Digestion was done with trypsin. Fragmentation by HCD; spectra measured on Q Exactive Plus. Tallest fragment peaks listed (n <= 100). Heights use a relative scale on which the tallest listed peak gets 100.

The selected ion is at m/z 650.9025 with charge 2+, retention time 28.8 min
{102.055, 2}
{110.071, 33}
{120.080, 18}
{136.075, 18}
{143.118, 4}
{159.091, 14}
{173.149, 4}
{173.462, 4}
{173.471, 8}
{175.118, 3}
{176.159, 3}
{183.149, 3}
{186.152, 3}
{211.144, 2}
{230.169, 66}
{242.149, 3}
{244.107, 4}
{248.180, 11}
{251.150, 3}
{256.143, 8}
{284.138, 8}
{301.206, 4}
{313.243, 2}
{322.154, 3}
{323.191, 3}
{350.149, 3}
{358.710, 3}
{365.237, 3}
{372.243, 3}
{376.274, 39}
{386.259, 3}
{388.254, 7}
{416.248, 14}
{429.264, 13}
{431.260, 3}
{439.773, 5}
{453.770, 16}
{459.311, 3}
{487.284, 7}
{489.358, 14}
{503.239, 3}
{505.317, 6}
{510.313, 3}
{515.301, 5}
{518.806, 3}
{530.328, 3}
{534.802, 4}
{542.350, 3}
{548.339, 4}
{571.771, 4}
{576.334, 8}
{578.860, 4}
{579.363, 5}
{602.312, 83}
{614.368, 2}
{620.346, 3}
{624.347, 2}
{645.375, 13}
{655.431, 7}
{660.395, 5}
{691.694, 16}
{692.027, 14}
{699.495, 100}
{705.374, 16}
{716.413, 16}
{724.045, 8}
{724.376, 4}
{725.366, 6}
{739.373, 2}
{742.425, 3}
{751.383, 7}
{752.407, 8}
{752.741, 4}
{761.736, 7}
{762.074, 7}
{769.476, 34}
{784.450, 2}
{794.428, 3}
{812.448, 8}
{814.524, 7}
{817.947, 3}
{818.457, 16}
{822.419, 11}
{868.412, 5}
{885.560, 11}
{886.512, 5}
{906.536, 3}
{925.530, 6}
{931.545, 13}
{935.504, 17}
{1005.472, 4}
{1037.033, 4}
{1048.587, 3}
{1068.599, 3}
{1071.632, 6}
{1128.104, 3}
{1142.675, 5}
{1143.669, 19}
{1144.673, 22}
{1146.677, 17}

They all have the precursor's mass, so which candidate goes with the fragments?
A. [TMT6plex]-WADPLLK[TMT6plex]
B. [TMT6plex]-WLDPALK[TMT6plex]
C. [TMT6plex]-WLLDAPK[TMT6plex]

A; [TMT6plex]-WADPLLK[TMT6plex]. The counts of b and y ions that match are 10 for A, 6 for B and 4 for C.

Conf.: 98%
Ion assignments: 699.495 [y4] | 602.312 [b3] | 230.169 [intact tag] | 376.274 [y1] | 489.358 [y2] | 416.248 [b1] | 159.091 [imm. W] | 885.560 [y6] | 812.448 [b5] | 814.524 [y5] | 388.254 [a1] | 487.284 [b2] | 925.530 [b6] | 784.450 [a5]